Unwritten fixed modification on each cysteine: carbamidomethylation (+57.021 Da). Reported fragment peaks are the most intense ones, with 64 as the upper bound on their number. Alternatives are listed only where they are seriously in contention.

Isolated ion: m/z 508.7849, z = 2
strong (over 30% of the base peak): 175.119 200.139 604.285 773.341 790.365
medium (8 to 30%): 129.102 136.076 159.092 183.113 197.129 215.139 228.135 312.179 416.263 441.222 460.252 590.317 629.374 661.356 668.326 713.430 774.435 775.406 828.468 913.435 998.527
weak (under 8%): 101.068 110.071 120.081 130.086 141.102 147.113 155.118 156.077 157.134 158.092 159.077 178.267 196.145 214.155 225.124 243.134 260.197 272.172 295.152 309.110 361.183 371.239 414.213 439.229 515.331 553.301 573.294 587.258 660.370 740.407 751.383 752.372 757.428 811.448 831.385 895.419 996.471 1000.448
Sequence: EILAGDSAIK
Confidence: 0.90
Calculated monoisotopic mass: 1015.5550 Da; Mass error: +0.3 ppm; Explained intensity: 14%; Protein match: Fatty acid synthase (g.38089, A0A1B6G8I5); Residues: 399-408; Observed mass: 1015.555 Da; Order not shown by the fragments: E1-I2, G5-A8
Interpreted peaks: 661.356 [y7+], 215.139 [a2+], 590.317 [y6+], 129.102 [y1-H2O+], 774.435 [y8+], 668.326 [b7-H2O+], 147.113 [y1+], 573.294 [y6-NH3+], 225.124 [b2-H2O+], 260.197 [y2+], 243.134 [b2+], 130.086 [y1-NH3+]
Probably co-isolated: NLWYEHR (2+, m/z 509.25): 175.119 [y1+], 228.135 [b2+], 312.179 [y2+], 414.213 [b3+], 441.222 [y3+], 604.285 [y4+], 790.365 [y5+]

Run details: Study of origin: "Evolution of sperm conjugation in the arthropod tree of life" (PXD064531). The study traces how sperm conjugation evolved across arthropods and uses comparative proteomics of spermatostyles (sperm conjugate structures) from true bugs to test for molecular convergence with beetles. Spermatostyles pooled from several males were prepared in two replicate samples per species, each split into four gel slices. Sample details: organism: Cuerna striata; material: spermatostyles (pooled from several males); extract: SDS-PAGE gel slice, in-gel tryptic digest; fraction: gel slice 3. Proteins were subjected to digestion with trypsin. MS used: Orbitrap Fusion Lumos.